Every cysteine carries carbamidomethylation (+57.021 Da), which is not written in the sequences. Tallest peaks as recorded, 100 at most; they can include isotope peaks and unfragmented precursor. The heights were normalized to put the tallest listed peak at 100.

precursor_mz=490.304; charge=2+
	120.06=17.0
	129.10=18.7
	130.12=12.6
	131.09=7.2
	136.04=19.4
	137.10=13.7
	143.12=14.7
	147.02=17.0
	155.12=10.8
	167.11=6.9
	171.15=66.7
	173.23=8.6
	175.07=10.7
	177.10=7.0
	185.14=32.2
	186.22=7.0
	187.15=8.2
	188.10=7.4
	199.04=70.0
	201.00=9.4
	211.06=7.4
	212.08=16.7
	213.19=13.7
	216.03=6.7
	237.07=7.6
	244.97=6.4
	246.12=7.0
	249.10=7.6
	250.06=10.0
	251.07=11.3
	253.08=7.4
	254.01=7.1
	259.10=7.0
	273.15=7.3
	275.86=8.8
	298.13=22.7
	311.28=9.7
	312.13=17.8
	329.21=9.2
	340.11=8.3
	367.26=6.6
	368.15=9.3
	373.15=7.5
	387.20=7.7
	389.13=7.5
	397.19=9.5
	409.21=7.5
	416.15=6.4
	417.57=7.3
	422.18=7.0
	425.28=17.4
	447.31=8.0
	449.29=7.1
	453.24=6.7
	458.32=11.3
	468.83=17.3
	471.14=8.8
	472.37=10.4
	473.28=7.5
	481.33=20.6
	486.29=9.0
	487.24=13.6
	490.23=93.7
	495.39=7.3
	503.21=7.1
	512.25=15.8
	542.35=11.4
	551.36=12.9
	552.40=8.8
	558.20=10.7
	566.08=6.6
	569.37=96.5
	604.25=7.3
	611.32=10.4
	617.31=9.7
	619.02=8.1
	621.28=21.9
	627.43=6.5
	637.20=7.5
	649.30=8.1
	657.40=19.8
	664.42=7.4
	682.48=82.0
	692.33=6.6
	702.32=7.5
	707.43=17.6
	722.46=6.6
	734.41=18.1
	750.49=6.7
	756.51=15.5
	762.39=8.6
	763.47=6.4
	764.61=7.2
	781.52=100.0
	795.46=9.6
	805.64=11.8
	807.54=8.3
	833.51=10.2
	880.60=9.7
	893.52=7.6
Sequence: VVVLGSGGVGK[+8.0142]
Estimated confidence: very strong
Intensity explained: 38% | Residues the ladder does not order: none
Annotated peaks:
155.12,y1+
212.08,y2+
311.28,y3+
368.15,y4+
425.28,y5+
512.25,y6+
569.37,y7+
682.48,y8+
781.52,y9+
880.60,y10+
199.04,b2+
298.13,b3+
664.42,y8-H2O+
750.49,b9-H2O+
807.54,b10-H2O+
171.15,a2+
481.33,precursor-H2O++

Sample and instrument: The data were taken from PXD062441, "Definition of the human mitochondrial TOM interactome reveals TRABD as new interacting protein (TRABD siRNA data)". Sampled organism(s): Homo sapiens. SILAC-labelled HEK293 Flp-In T-REx cells, siRNA knockdown for 72 h, equal lysate amounts mixed, urea lysis, reduction/alkylation, tryptic in-solution digestion; Vanquish Neo UHPLC coupled to Orbitrap Ascend Tribrid. The sample: strain: HEK293 Flp-In T-REx; material: whole cell lysate; medium: SILAC DMEM high glucose with 10% dialyzed FBS; time: 72 h after siRNA transfection; silac mix: TRABD siRNA versus non-targeting siRNA. The proteins underwent trypsin digestion. Measured on Orbitrap Ascend (HCD). Low-resolution MS/MS; allow 0.5 m/z on fragment masses.